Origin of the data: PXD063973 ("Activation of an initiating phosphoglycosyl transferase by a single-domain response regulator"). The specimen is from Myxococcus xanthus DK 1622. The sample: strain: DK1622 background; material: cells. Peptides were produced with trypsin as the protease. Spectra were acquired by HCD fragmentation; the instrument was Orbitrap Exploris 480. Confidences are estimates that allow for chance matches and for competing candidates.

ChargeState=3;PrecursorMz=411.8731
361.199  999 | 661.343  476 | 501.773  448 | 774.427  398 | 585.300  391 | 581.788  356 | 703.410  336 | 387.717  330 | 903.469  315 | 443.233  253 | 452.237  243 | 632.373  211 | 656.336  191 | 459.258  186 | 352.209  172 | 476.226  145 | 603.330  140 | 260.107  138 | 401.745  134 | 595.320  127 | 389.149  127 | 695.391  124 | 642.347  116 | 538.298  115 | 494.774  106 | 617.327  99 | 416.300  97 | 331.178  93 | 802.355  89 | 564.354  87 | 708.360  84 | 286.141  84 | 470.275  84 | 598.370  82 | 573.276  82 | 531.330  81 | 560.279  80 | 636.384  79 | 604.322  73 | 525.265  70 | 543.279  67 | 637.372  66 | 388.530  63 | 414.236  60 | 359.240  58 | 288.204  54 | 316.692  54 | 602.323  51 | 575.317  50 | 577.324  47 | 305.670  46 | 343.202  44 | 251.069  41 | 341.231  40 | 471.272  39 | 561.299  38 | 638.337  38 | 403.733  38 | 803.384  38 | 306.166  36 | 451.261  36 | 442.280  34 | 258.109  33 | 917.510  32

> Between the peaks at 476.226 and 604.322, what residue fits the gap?
With a residue mass of 128.095, lysine (K) matches the gap of 128.096.

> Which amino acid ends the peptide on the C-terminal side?
Arginine, written R.

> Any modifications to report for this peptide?
Yes. The peptide carries the following: carbamidomethylation on C2.

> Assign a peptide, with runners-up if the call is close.
1) AC(cam)VELGKDWR - firm, 99%

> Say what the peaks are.
  361.199 y2
  661.343 y5
  501.773 y8^2
  774.427 y6
  581.788 y9^2
  387.717 y6^2
  903.469 y7
  443.233 y7-H2O^2
  452.237 y7^2
  476.226 y3
  260.107 int C(cam)V
  389.149 int C(cam)VE
  331.178 y5^2
  573.276 b5
  604.322 y4
  414.236 int LGKD
Likely interfering peptide: ARLEDAADVATDKLR, 4+, precursor 411.72. Ions: y2 288.204, b3 341.231, y3 416.300, b4 470.275, y4 531.330, b5 585.300, y5 632.373, b6 656.336, y6 703.410, y8 917.510